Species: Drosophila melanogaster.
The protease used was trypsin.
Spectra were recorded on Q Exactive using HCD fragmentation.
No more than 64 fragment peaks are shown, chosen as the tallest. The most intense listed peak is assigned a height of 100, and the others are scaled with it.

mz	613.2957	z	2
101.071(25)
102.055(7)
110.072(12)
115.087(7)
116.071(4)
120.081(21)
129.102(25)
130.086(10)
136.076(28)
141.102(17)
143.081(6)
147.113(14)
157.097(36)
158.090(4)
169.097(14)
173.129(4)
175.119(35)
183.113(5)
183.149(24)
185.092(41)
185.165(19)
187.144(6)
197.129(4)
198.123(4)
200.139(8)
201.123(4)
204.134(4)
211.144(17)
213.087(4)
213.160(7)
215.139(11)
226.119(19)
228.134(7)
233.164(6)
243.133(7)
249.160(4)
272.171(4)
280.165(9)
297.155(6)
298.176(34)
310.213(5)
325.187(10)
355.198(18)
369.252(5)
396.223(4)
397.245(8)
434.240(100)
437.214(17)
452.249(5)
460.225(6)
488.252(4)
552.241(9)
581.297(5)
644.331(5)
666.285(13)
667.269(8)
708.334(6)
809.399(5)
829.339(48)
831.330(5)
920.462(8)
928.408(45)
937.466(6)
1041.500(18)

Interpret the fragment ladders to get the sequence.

The precursor has m/z 613.2957 and charge 2+, which gives a neutral mass of 1224.577 Da.

y ions: C-terminus first, starting mass water plus a proton (19.018):
y1 175.119: +156.101 = R
y3 437.214: +262.095 = a gap that may be D + F, or M + M (this step gives no order)
y4 552.241: +115.027 = D
y5 666.285: +114.044 = N
y6 829.339: +163.054 = Y
y7 928.408: +99.069 = V
y8 1041.500: +113.092 = L/I
From the end of the y ladder to the whole peptide (MH+): 184.08 = a gap that may be P + S (this step gives no order)

b ions, from the N-terminus, starting at a proton (1.007):
b2 185.092: +184.085 = a gap that may be P + S (this step gives no order)
b3 298.176: +113.084 = L/I
b4 397.245: +99.069 = V

These singly charged ions give only part of the sequence: <gap 184.085>LVYND<gap 262.095>R. Leu and Ile weigh the same, so both are written L.

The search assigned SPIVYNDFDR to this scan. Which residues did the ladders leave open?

The gap of 184.085 is SP, calculated 184.085.
The gap of 262.095 is FD, calculated 262.095.
Total: 1224.578 Da calculated, 1224.577 Da from the precursor.

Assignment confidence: almost certain
Fragment ions: immonium F at 120.081, immonium Y at 136.076, a2 at 157.097, y1-NH3 at 158.090, y1 at 175.119, PI-CO internal at 183.149, b2 at 185.092, IV-CO internal at 185.165, PI internal at 211.144, IV internal at 213.160, b3-H2O at 280.165, b3 at 298.176, PIV internal at 310.213, a4 at 369.252, b4 at 397.245, y3 at 437.214, y4 at 552.241, y5 at 666.285, y6 at 829.339, y7 at 928.408, y8 at 1041.500